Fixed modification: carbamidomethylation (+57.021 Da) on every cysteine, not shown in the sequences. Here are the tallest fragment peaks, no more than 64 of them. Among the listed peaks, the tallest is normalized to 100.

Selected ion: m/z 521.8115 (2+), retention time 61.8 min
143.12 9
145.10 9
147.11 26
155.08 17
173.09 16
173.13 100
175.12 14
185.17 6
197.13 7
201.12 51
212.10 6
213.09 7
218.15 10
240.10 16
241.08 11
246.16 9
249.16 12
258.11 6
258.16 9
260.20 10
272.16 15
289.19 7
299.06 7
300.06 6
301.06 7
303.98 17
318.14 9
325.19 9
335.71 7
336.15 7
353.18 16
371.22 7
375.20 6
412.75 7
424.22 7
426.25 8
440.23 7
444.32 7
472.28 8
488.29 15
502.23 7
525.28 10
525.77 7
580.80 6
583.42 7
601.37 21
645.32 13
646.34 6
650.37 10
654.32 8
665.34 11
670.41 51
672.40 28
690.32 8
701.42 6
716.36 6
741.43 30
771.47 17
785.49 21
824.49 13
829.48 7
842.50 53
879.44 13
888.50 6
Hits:
1) SLATPLALEK, highly likely, 90%
Molecular formula: C47H83N11O15
Theoretical neutral mass: 1041.6070 Da
Matched intensity: 38%
Cleavages seen: 4 of 9
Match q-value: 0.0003
From protein: Pleckstrin homology domain-containing family A member 2 (PLEKHA2, Q3ZBA3)
Protein positions: 131-140
Species: Bos taurus
Assigned peaks: y1 +K 147.11; y6 670.41; y6^2 335.71; y7 +T 771.47; y8 +A 842.50; b2 +SL 201.12; b3 +A 272.16; y8-H2O 824.49; y8-H2O^2 412.75; a2 173.13
Looks chimeric with: ATYIQTVEEGINTHTHAAK [z=4] - b2 173.09; y2 218.15; y3 289.19; b3 336.15; y4 426.25; y8 879.44

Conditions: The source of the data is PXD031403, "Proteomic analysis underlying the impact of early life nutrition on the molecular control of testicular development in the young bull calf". Origin (species): Bos taurus. Experimental condition: material: testes parenchyma. Digested with trypsin. Measured on Q Exactive (HCD).